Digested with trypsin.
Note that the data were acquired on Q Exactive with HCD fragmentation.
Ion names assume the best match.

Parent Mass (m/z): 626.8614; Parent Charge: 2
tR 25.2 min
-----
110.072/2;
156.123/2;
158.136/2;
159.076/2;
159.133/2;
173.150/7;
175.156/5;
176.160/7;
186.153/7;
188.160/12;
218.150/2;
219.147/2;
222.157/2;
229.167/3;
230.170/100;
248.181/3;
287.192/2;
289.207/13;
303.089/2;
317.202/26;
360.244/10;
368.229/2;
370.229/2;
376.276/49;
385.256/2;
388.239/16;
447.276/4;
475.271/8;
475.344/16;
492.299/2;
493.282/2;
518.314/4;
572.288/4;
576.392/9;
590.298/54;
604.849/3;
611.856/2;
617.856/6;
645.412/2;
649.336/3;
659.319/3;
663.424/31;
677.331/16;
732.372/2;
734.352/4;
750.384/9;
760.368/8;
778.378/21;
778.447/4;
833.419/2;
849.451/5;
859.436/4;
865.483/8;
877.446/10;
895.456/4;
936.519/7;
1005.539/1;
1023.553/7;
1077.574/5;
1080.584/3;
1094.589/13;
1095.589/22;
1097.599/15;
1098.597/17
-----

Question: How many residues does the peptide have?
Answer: The peptide is 8 residues long.

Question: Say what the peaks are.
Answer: y1 376.28, y2 475.34, y3 576.39, y4 663.42, y5 778.45, y6 865.48, y7 936.52, b1 317.20, b2 388.24, b3 475.27, b4 590.30, b5 677.33, b6 778.38, b7 877.45, y4-H2O 645.41, b2-H2O 370.23, b4-H2O 572.29, b5-H2O 659.32, b6-H2O 760.37, b7-H2O 859.44, a1 289.21, a2 360.24, a3 447.28, a5 649.34, a6 750.38, a7 849.45, parent-H2O++ 617.86, int. AS 159.08, cleaved tag 230.17

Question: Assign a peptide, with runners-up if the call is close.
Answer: {"(tmt)-SASDSTVK(tmt)": "very high, 99%"}

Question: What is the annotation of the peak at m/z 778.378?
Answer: At m/z 778.378 the ion is b6, which denotes the first 6 residues (SASDST), charge 1+.

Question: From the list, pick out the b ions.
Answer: b1, b2, b3, b4, b5, b6 and b7.

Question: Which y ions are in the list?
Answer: y1, y2, y3, y4, y5, y6 and y7.